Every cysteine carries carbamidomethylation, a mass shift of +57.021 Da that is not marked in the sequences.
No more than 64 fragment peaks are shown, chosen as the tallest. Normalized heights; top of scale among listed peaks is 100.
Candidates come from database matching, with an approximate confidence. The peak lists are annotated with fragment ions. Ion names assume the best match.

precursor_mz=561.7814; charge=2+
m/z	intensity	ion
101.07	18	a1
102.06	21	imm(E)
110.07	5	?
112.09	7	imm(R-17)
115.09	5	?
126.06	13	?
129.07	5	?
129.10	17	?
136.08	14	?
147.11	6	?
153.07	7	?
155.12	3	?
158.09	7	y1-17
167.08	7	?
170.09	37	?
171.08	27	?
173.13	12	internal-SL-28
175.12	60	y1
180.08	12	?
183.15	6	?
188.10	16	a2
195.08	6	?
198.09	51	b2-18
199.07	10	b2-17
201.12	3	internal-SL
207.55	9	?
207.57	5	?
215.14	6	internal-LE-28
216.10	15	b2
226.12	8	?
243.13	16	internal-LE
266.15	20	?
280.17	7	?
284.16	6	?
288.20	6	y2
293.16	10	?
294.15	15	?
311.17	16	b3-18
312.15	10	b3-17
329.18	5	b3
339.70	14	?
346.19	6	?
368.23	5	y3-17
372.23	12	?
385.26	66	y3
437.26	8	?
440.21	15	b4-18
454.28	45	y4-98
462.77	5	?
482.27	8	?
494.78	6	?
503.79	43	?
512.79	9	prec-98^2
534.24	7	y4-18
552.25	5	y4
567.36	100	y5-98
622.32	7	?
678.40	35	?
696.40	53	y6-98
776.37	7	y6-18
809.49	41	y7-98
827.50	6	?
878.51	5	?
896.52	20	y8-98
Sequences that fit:
1) QSLELS[+79.9663]PIR [99%]
Modified residues: phosphorylation on S6
Formula: C45H80N13O18P
Error: +0.1 ppm
Protein match: RNA helicase (NCU06318, Q7SAB3)
Protein positions: 400-408
Residues the ladder does not order: Q1-S2, E4-L5

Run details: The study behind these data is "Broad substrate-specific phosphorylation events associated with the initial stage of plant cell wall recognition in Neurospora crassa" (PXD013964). The sample comes from Neurospora crassa. Recorded for this sample: strain: FGSC 2489; genotype: wild type; medium: Vogel's salts, pre-grown on 2% sucrose; treatment: cellobiose; dose: 0.5%; time: 2 minute; extract: IMAC phosphopeptide enrichment. Proteolysis: trypsin. Note that the instrument was Q Exactive.